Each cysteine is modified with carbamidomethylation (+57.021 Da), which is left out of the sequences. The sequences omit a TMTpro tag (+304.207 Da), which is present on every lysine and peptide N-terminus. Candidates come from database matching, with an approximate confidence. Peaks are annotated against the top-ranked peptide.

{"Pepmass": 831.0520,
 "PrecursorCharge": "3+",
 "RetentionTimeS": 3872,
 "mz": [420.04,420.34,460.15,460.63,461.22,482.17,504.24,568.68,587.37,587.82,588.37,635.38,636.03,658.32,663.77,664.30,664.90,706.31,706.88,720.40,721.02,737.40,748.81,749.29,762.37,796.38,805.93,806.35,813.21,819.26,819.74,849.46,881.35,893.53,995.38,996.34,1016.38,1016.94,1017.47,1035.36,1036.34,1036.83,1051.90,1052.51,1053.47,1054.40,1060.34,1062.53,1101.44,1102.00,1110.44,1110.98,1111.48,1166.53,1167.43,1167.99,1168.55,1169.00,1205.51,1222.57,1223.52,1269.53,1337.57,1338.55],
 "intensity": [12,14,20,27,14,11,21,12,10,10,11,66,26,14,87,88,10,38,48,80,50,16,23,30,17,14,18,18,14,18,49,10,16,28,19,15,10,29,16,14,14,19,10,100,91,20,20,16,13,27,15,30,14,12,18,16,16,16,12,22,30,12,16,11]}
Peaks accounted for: 460.15 y(4), 737.40 y(6) +NY, 881.35 y(8) +GS, 995.38 y(9) +N, 1052.51 y(10) +G, 1222.57 y(12) +GI, 1337.57 y(13) +D, 1036.83 y(19)^2, 420.34 b(1) +N(+0.98), 658.32 b(3) +TH, 1269.53 b(8), 635.38 b(8)^2, 663.77 b(9)^2 +G, 720.40 b(10)^2 +I, 748.81 b(11)^2 +G, 805.93 b(12)^2 +N, 1016.94 b(16)^2, 1060.34 b(17)^2 +S, 1110.98 b(18)^2 +T, 504.24 b(2)-NH3 or b(6)^2, 1338.55 y(13) 13C
Best candidate: N(+0.98)THFDSFDGIGNGSNYSTPR
Certainty: 0.95
PTMs: deamidation on N1 | Molecular formula: C101[13C]7H156N28[15N]2O38 | Calculated monoisotopic mass: 2490.1372 Da | Share of listed intensity explained: 40% | Bonds covered: 12 of 19 | Species: Streptomyces formicae

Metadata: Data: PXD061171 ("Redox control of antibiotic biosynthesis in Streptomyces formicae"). The specimen is from Streptomyces formicae. Experimental condition: material: whole-cell biomass; medium: SFM agar; time: 5 days growth. Protease: trypsin. Recorded with CID fragmentation (instrument: Orbitrap Eclipse). Fragments were measured at unit resolution, so match them within 0.5 m/z.